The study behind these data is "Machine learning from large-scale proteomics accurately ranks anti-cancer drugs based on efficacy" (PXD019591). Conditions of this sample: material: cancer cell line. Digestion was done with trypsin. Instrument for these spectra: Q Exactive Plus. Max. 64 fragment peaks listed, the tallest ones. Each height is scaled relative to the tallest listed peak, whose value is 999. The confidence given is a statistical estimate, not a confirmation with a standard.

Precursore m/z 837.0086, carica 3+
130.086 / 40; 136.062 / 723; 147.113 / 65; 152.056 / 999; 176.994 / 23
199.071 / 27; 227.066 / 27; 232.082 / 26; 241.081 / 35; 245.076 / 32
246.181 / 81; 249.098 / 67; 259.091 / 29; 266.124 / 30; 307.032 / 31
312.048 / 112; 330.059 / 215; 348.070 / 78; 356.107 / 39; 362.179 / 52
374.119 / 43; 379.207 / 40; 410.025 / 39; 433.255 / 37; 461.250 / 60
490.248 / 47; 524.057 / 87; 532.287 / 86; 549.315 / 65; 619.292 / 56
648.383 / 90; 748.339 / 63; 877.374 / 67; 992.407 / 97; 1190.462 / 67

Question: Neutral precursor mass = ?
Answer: In daltons, 2508.004, from (m/z − 1.00728) × 3.

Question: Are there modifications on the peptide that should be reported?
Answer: Yes, this peptide has phosphorylation on S12.

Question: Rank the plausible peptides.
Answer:
- QHLVAVEEDAES(ph)EDEEEEDVK (99%)

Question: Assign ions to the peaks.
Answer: 130.086 y1-NH3; 147.113 y1; 246.181 y2; 249.098 b2-NH3; 266.124 b2; 356.107 EED-H2O internal; 362.179 b3-NH3; 374.119 EED internal; 379.207 b3; 461.250 b4-NH3; 490.248 y4; 532.287 b5-NH3; 549.315 b5; 619.292 y5; 648.383 b6; 748.339 y6; 877.374 y7; 992.407 y8; 1190.462 y10-H3PO4

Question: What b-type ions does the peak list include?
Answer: b2, b3, b5 and b6.